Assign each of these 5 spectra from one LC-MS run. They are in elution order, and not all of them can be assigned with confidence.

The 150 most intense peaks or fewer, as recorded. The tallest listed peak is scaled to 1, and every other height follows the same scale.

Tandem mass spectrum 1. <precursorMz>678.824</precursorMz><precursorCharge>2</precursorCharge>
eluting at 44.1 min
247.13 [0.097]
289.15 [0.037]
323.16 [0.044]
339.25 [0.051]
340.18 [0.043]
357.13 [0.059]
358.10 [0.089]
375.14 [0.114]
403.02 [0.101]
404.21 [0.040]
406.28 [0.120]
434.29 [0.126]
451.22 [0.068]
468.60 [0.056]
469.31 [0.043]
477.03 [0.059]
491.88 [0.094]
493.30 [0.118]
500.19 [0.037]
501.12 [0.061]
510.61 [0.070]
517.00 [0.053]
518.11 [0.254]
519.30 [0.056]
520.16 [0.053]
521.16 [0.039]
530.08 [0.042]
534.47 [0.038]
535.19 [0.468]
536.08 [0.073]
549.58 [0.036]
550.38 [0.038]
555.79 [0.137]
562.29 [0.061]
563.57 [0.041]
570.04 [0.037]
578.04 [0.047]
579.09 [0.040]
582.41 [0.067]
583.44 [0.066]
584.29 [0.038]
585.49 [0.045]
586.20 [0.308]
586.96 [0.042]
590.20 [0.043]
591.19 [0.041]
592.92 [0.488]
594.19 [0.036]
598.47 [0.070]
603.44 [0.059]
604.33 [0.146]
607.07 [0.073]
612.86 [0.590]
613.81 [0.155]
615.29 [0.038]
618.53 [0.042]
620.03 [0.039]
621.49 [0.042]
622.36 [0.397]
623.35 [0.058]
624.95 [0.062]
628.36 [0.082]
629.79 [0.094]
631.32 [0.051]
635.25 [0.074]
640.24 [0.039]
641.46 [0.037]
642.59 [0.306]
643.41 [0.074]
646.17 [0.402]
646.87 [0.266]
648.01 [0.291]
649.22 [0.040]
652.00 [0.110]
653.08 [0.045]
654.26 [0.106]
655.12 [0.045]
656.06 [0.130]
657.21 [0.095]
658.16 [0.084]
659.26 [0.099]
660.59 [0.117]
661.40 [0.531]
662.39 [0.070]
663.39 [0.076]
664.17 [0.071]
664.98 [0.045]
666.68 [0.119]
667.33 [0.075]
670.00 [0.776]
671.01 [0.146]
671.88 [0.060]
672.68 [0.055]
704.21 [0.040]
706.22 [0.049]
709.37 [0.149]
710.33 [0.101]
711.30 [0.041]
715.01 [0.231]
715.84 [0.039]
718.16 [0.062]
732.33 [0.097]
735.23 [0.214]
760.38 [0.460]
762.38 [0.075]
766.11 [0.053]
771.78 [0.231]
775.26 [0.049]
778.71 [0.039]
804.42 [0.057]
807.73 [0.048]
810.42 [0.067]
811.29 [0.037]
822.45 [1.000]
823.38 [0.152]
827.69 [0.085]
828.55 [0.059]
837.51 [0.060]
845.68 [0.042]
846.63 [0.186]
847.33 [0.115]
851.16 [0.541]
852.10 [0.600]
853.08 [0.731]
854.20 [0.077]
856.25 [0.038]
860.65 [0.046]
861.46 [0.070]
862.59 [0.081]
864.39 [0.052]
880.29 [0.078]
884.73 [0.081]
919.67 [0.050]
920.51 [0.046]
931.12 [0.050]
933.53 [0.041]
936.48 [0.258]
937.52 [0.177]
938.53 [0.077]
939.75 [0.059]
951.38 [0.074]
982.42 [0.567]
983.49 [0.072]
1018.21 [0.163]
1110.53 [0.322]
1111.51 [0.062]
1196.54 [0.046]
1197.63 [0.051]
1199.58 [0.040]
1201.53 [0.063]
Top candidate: [TMTpro]-TSESLC[Carbamidomethyl]QNN
How sure: 99%
Peak labels:
y2	247.13
y3-18	357.13
y3-17	358.10
y3	375.14
b1	406.28
b2	493.30
y4-17	518.11
y4-17 isotope	519.30
y4	535.19
y4 isotope	536.08
b3-18	604.33
b3	622.36
b3 isotope	623.35
precursor-18^2+	670.00
b4	709.37
y6	735.23
b5-18	804.42
b5	822.45
b5 isotope	823.38
y7-17	847.33
y7	864.39
y8	951.38
b6	982.42
b6 isotope	983.49
b7	1110.53
b7 isotope	1111.51

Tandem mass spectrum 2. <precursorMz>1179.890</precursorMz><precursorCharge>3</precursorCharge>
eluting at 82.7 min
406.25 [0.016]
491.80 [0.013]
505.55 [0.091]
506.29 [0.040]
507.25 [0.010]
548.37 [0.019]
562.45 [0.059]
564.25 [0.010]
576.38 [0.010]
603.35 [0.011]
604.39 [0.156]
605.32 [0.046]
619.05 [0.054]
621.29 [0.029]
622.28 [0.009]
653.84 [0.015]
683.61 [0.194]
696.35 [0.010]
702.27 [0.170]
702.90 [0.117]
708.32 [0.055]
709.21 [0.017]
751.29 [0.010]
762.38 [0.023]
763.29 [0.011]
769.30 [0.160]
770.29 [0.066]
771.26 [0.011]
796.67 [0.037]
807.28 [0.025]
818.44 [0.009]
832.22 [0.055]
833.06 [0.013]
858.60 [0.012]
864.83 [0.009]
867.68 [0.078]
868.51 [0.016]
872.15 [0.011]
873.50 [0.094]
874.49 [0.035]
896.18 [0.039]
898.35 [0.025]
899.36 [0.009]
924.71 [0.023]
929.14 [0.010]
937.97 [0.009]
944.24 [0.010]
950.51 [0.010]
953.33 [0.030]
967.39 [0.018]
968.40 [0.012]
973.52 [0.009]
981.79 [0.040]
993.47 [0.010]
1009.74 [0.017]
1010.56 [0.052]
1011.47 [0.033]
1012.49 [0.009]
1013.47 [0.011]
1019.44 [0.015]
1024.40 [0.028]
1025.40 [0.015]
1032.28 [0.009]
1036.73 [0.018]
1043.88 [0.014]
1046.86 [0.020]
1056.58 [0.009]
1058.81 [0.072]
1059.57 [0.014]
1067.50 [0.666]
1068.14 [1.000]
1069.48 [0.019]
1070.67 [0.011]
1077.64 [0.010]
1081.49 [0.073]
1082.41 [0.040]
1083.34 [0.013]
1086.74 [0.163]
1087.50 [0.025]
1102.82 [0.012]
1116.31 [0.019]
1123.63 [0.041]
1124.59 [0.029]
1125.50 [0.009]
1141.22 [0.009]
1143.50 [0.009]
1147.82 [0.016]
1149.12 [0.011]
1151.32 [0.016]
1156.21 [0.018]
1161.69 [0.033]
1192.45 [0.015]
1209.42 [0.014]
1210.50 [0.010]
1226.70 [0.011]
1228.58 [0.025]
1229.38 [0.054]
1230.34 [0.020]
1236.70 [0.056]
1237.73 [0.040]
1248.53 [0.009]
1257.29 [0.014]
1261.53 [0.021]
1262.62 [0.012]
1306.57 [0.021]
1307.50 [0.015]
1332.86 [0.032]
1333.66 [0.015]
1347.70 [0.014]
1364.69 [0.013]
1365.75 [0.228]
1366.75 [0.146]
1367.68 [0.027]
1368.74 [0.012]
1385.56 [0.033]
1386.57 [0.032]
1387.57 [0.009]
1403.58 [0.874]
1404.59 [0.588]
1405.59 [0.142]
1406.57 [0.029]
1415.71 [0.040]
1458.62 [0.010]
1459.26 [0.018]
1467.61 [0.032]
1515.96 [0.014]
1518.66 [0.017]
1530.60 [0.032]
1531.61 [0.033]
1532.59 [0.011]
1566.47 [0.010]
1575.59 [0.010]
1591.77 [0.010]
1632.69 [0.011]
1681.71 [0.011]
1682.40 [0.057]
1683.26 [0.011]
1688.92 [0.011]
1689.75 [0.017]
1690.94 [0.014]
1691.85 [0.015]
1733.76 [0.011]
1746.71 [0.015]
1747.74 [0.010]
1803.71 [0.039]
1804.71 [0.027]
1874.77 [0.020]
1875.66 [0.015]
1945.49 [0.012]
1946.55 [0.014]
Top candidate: [TMTpro]-TVVPGDHLLEPEAAGGGGGDPPQGGC[Carbamidomethyl]VSGGGC[Carbamidomethyl]DR picked at isotope +1
How sure: 99%
Peak labels:
b7^2+ or b2	505.55
b8^2+	562.45
b3	604.39
b9^2+	619.05
y6	621.29
y6 isotope	622.28
b10^2+	683.61
y14^2+	702.27
y7	708.32
y7 isotope	709.21
b12^2+	796.67
y8	807.28
b14^2+	867.68
b6	873.50
b6 isotope	874.49
b15^2+	896.18
b16^2+	924.71
b18^2+	981.79
b7	1010.56
b7 isotope	1011.47
y10	1024.40
y10 isotope	1025.40
b20^2+	1067.50
y11	1081.49
y11 isotope	1082.41
y24^2+	1086.74
b8	1123.63
b8 isotope	1124.59
b23^2+	1228.58
b9	1236.70
b9 isotope	1237.73
y13	1306.57
y13 isotope	1307.50
y28^2+	1332.86
b10 or b26^2+	1365.75
y14-18	1385.56
y14	1403.58
y14 isotope	1404.59
y31^2+	1467.61
y20	1803.71
y20 isotope	1804.71
y21	1874.77
y21 isotope	1875.66

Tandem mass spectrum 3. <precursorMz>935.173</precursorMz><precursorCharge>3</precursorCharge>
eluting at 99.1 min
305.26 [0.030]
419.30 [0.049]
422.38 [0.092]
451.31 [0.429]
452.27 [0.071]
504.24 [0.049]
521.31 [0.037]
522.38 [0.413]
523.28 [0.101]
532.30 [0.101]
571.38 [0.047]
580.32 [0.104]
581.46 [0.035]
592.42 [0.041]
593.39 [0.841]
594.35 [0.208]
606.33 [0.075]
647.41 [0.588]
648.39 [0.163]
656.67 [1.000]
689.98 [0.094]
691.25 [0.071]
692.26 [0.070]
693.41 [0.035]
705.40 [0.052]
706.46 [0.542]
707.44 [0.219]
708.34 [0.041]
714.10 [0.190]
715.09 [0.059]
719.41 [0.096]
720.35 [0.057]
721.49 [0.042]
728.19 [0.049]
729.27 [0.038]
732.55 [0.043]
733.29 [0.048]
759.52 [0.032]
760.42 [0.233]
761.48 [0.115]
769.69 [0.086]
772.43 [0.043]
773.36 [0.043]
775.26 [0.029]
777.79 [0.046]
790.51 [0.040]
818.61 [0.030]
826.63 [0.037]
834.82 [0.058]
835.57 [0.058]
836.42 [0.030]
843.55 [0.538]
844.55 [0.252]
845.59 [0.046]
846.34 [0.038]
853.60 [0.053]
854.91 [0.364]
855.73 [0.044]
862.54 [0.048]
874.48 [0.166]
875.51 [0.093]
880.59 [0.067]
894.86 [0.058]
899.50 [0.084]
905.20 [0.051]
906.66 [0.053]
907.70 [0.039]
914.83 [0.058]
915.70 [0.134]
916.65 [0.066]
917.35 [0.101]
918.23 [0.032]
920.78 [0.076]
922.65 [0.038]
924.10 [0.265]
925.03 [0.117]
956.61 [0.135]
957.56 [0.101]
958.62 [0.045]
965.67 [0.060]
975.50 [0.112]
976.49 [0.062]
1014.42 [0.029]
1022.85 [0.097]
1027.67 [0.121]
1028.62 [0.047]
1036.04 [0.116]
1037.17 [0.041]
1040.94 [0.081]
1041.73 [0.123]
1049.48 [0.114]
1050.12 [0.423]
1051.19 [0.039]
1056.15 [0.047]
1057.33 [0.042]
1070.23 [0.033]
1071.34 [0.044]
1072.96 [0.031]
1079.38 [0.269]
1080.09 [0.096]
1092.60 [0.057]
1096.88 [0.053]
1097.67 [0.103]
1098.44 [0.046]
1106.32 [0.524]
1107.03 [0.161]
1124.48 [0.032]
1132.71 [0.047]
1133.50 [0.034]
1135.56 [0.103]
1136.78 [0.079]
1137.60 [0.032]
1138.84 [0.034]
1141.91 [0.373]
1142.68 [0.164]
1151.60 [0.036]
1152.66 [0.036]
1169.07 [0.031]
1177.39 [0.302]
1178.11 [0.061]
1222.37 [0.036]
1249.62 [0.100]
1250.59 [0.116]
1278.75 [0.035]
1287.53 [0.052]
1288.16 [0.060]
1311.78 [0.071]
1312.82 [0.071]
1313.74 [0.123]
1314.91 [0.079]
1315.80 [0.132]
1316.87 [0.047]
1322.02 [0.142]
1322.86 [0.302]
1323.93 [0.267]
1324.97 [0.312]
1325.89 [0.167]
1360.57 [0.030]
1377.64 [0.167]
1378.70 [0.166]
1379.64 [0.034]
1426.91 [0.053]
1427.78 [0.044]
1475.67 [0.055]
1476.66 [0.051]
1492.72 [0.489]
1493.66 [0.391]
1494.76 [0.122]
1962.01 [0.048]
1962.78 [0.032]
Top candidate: [TMTpro]-GGIDINTC[Carbamidomethyl]NQN[Deamidated]GLNALHLAAK[TMTpro]
How sure: 75%
Next best: [TMTpro]-GGIDINTC[Carbamidomethyl]NQNGLN[Deamidated]ALHLAAK[TMTpro], probability 25%
Localization is not certain.
Peak labels (top candidate):
b2	419.30
y5^2+	422.38
y1	451.31
y1 isotope	452.27
y2	522.38
y2 isotope	523.28
b3	532.30
y8^2+	571.38
y3	593.39
y3 isotope	594.35
b4	647.41
b4 isotope	648.39
y10^2+	656.67
y4	706.46
y4 isotope	707.44
y11^2+	714.10
b5	760.42
b5 isotope	761.48
y5	843.55
y5 isotope	844.55
b6	874.48
b6 isotope	875.51
y6	956.61
y15^2+	965.67
b7	975.50
b7 isotope	976.49
y16^2+	1022.85
y7	1027.67
y7 isotope	1028.62
b17^2+	1049.48
y17^2+	1079.38
b18^2+	1106.32
b8	1135.56
b19^2+	1141.91
b20^2+	1177.39
b9	1249.62
y10	1311.78
y10 isotope	1312.82
b10	1377.64
b10 isotope	1378.70
y11	1426.91
y11 isotope	1427.78
b11-17	1475.67
b11-17 isotope	1476.66
b11	1492.72
b11 isotope	1493.66

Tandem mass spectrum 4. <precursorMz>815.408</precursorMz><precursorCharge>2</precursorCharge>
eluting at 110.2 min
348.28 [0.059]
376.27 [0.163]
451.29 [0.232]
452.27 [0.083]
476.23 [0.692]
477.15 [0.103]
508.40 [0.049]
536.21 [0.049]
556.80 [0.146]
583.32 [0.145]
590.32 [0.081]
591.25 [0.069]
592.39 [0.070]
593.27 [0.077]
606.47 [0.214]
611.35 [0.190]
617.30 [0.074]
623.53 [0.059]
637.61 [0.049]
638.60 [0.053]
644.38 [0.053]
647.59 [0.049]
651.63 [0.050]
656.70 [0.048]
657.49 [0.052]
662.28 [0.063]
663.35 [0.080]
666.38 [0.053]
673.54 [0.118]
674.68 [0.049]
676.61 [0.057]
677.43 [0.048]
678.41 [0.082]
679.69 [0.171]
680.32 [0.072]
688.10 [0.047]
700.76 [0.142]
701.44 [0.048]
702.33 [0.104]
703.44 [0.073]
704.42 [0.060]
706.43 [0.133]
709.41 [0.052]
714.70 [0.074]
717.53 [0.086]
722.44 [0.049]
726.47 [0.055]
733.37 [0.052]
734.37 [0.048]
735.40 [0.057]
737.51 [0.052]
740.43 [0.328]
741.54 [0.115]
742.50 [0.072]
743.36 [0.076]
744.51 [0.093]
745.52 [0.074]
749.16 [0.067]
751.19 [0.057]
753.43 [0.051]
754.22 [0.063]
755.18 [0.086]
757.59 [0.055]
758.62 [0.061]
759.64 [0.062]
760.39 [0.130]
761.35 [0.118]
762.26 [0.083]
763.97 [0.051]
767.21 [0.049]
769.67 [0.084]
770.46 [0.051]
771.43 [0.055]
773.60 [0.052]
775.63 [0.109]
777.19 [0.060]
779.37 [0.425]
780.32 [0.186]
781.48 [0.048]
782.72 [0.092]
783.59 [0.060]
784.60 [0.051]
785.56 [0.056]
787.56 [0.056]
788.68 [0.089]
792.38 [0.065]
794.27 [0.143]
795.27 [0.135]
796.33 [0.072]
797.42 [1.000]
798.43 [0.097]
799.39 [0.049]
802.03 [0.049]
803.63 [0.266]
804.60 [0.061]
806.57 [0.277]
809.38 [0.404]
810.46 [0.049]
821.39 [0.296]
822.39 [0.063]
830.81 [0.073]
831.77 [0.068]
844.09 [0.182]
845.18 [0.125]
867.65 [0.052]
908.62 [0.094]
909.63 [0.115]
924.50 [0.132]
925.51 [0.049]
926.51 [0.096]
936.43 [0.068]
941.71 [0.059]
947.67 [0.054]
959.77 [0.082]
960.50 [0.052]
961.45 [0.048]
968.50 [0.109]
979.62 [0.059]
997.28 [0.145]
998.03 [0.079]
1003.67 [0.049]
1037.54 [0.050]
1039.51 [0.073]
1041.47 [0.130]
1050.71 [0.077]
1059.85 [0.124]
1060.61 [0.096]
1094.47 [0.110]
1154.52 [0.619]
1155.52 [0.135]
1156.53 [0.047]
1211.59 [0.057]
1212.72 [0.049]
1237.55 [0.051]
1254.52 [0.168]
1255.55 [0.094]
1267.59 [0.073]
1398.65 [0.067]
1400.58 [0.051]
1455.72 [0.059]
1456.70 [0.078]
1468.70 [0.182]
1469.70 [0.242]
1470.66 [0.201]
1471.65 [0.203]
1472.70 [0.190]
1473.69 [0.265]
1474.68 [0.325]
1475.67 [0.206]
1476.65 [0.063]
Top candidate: [TMTpro]-AC[Carbamidomethyl]GLN[Deamidated]FADLMGR
How sure: 99%
Peak labels:
a1	348.28
b1	376.27
y4	476.23
y4 isotope	477.15
b2	536.21
y5	591.25
b3	593.27
y6-18	644.38
y6	662.28
a4	678.41
b4	706.43
y7-17	792.38
precursor-18^2+	806.57
y7	809.38
y7 isotope	810.46
b5	821.39
b5 isotope	822.39
y8	924.50
y8 isotope	925.51
b6	968.50
y9	1037.54
b7	1039.51
y10	1094.47
b8	1154.52
b8 isotope	1155.52
y11-17	1237.55
y11	1254.52
y11 isotope	1255.55
b9	1267.59
b10	1398.65
b11	1455.72

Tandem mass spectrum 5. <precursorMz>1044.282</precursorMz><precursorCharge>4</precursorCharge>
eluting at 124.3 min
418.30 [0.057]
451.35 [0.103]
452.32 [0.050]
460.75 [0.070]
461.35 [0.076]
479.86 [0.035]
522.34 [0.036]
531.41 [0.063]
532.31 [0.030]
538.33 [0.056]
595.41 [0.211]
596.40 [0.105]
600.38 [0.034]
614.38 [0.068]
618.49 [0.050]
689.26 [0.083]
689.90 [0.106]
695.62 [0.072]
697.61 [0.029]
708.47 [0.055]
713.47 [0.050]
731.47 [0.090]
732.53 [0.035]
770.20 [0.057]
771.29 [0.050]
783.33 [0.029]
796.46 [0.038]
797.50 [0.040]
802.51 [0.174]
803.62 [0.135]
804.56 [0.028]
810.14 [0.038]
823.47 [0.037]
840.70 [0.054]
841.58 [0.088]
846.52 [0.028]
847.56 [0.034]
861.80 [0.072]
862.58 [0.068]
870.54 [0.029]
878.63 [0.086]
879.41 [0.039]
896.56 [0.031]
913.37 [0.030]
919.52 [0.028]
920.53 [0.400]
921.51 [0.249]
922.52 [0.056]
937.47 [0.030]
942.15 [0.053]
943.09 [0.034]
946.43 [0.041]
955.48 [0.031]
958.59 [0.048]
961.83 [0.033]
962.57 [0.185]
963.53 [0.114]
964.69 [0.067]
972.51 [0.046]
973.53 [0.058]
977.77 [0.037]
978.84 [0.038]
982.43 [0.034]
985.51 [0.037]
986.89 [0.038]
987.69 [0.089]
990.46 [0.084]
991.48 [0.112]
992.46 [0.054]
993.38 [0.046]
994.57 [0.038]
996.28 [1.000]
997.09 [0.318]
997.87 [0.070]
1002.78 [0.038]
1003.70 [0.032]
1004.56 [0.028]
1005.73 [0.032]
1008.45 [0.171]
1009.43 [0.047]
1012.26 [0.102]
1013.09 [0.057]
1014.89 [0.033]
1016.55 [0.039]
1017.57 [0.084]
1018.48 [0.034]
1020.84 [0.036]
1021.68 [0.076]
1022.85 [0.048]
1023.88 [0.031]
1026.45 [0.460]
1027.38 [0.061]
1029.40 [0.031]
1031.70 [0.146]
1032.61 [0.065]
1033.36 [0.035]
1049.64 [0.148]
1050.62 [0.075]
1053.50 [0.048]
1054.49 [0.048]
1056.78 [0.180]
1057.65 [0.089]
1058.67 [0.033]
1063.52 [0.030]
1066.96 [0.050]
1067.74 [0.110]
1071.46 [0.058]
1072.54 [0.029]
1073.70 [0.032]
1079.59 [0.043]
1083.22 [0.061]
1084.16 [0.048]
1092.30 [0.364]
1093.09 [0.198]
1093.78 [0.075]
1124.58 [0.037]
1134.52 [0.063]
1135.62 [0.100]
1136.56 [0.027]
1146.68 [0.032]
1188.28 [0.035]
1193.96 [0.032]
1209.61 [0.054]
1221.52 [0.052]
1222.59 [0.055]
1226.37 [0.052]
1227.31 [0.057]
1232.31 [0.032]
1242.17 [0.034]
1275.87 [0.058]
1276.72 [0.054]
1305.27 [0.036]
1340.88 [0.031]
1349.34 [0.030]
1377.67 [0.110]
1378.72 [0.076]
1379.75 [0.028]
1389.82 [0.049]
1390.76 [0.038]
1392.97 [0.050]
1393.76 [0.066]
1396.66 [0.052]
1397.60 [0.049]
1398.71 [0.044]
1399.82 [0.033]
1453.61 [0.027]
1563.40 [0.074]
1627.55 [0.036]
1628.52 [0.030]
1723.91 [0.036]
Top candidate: [TMTpro]-ILSLAC[Carbamidomethyl]SPN[Deamidated]GASFVC[Carbamidomethyl]SAAAPSLTSQPDSSAPDIGSK[TMTpro] picked at isotope +1
How sure: 90%
Peak labels:
b1	418.30
y1	451.35
b2	531.41
b2 isotope	532.31
y2	538.33
y3	595.41
y3 isotope	596.40
b3-18	600.38
b3	618.49
y4	708.47
b4-18	713.47
b4	731.47
b4 isotope	732.53
b5	802.51
y5	823.47
y6	920.53
y6 isotope	921.51
b6	962.57
b6 isotope	963.53
y7-18	973.53
y7	991.48
y7 isotope	992.46
y17^2+	996.28
y18^2+	1031.70
b7	1049.64
b7 isotope	1050.62
b18^2+	1056.78
b19^2+	1092.30
b8	1146.68
y11	1377.67
y11 isotope	1378.72

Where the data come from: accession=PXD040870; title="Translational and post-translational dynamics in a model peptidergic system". Sample organism: Rattus norvegicus. Proteome and phosphoproteome of rat supraoptic nucleus (neuronal cell bodies) and neurointermediate lobe (axonal terminals) were compared between control rats and rats water-deprived for 48 hours. Samples were TMTpro 16-plex labelled, pooled and fractionated by high pH reversed-phase chromatography before LC-MS/MS. Sample conditions: strain: Sprague Dawley; material: supraoptic nucleus (neuronal cell bodies); group: treatments mixed within TMT plex: control and 48 h water deprivation; fraction: 12. For digestion, trypsin was used. Measured on Orbitrap Fusion Lumos (CID). Fragment masses are of low resolution, good to about 0.5 m/z.